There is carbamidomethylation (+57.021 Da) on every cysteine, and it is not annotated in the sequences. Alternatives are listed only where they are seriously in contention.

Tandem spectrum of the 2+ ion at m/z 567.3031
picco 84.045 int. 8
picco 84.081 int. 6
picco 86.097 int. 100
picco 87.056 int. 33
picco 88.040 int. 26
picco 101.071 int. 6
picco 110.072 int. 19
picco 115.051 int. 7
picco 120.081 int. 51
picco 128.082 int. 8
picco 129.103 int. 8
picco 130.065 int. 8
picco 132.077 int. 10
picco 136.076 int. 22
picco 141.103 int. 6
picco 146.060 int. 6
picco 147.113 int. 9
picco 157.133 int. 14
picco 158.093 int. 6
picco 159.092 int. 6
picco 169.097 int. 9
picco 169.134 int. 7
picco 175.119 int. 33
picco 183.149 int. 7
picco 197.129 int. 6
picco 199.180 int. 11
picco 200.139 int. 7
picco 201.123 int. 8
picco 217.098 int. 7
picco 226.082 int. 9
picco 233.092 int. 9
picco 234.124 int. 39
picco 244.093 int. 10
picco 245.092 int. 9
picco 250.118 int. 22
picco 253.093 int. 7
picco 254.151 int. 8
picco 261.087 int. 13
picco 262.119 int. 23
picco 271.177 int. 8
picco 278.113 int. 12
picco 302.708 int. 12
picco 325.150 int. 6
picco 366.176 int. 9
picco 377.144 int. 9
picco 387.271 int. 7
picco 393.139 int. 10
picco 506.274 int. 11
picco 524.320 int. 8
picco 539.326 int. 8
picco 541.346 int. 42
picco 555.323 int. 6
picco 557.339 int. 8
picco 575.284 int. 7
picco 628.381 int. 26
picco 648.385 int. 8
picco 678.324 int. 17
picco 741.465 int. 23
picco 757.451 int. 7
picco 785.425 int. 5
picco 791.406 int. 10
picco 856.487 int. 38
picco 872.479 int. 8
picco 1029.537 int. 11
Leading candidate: no confident match
Measured neutral mass: 1132.592 Da

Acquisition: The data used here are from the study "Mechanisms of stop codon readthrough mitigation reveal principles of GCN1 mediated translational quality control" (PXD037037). The study covers Caenorhabditis elegans and Homo sapiens. The enzyme used for digestion was trypsin. Instrument: Q Exactive HF, HCD.